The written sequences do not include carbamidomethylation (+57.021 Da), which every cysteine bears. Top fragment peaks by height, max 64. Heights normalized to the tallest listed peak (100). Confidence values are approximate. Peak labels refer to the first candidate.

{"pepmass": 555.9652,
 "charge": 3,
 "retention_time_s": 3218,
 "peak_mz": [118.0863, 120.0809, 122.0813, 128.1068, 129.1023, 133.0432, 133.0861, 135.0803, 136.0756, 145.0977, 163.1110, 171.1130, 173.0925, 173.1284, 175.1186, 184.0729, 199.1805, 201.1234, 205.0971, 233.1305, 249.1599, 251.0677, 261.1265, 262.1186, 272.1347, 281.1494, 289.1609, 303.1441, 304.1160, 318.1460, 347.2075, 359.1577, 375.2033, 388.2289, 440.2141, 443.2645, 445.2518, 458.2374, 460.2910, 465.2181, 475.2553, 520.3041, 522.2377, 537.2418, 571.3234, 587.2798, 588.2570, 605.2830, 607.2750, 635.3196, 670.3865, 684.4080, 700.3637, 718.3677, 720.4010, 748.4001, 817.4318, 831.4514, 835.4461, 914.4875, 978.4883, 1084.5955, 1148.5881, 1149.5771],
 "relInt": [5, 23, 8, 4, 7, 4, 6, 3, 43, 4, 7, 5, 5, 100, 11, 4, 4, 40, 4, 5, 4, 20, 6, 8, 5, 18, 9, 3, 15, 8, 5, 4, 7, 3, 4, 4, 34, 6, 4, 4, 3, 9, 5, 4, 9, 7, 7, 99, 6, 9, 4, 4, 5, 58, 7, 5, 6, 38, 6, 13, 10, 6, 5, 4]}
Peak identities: 173.1284 a2 | 605.2830 y5 | 718.3677 y6 | 201.1234 b2 | 831.4514 y7 | 445.2518 y4 | 120.0809 imm. F | 914.4875 y8-64 | 175.1186 y1 | 978.4883 y8 | 289.1609 y2 | 318.1460 int. GLM(ox) | 262.1186 int. GFG | 375.2033 int. LGFG | 588.2570 y5-17 | 817.4318 b8-18 | 835.4461 b8 | 1084.5955 y10-64 | 261.1265 int. LM(ox) | 1148.5881 y10 | 233.1305 int. LM(ox)-28 | 272.1347 y2-17 | 171.1130 int. LG | 670.3865 b7-18 | 465.2181 int. FGLM(ox) | 133.0432 imm. C(cam) | 205.0971 int. GF | 388.2289 y3 | 303.1441 y5(2+)
Assignment: SILGFGLM(ox)ILCGVNR (99%)
Calculated mass: 1664.8742 Da
Mass error: -0.3 ppm
Share of listed intensity explained: 67%
Backbone bonds with an ion: 10 of 14
Neutral mass: 1664.874 Da

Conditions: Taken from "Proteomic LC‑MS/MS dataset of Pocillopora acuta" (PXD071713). The sample was sourced from Pocillopora acuta. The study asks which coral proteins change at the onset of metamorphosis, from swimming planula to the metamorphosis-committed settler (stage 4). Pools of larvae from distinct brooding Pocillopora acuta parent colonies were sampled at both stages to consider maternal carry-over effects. Conditions of this sample: material: whole larvae (pool of 10); time: stage 4 settler. Proteolysis: trypsin. Peptides were fragmented with HCD and the spectra were recorded on Q Exactive HF.